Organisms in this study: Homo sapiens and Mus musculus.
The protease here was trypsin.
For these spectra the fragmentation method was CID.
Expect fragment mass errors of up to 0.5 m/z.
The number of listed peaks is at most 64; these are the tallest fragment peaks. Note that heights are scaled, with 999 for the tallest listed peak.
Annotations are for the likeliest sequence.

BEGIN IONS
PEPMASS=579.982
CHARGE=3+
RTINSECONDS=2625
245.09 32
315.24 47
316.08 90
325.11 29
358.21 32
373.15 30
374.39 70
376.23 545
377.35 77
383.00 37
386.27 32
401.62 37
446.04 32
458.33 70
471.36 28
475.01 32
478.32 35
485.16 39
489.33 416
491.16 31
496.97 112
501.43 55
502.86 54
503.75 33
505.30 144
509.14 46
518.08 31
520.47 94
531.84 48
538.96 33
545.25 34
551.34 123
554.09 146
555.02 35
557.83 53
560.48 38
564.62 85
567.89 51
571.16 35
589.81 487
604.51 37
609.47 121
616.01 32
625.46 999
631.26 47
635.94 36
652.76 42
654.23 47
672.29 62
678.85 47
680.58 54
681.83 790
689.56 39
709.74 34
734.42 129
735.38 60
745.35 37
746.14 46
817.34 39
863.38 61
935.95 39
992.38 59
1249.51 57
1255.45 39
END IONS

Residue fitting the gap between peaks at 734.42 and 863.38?
A gap of 128.96 fits glutamate (E), residue mass 129.04.

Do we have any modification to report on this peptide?
Yes: a TMT 6/10/11-plex tag on the N-terminus and a TMT 6/10/11-plex tag on K11.

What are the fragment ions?
b9 2+ at 625.46; b10 2+ at 681.83; y1 at 376.23; b8 2+ at 589.81; y2 at 489.33; b7 2+ at 554.09; b4 at 734.42; y4 2+ at 316.08; y1 13C at 377.35; b5 at 863.38; b4 13C at 735.38; b9 at 1249.51; y7 2+ at 502.86; y3 at 560.48; b7-H2O 2+ at 545.25; y1-H2O at 358.21

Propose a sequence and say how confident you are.
[TMT6plex]-EEFVEDEAALK[TMT6plex]
Probability correct: 98%